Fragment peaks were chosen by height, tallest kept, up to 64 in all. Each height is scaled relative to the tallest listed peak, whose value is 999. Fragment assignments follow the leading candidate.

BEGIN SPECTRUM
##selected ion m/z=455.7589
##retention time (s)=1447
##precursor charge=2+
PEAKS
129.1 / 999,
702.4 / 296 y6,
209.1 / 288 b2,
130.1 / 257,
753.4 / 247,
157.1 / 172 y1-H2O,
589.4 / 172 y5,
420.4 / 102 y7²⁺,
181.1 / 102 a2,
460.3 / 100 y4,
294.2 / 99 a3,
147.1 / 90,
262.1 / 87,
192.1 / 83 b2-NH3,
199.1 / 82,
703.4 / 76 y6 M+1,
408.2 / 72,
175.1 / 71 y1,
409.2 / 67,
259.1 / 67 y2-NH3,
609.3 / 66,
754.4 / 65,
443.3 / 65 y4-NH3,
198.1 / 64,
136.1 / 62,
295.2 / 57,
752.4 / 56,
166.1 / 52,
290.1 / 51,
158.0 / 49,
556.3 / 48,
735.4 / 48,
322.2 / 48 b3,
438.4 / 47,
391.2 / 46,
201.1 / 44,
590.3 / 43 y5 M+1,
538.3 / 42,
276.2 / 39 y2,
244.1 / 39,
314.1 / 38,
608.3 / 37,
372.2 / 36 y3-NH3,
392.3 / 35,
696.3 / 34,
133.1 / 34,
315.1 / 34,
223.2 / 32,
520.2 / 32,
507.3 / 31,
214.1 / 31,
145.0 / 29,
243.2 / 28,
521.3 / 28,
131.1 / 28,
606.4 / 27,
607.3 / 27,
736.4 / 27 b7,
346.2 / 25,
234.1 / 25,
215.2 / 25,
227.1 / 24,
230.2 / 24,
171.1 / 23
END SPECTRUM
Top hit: AHLEALTR (99%)
Calculated mass: 909.5032 Da
Error: +0.0 ppm
Intensity explained: 36%
Bonds covered: 6 of 7
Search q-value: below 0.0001
Precursor neutral mass: 909.503 Da

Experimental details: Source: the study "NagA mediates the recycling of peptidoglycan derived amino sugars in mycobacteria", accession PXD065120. The sample was taken from Mycolicibacterium smegmatis. Sample conditions: material: whole cells; medium: Middlebrook 7H9; time: mid-exponential phase (OD600 0.8); genotype: nagA deletion mutant. Proteins were digested with trypsin. Source instrument: Orbitrap Fusion. Fragment tolerance: 0.5 m/z.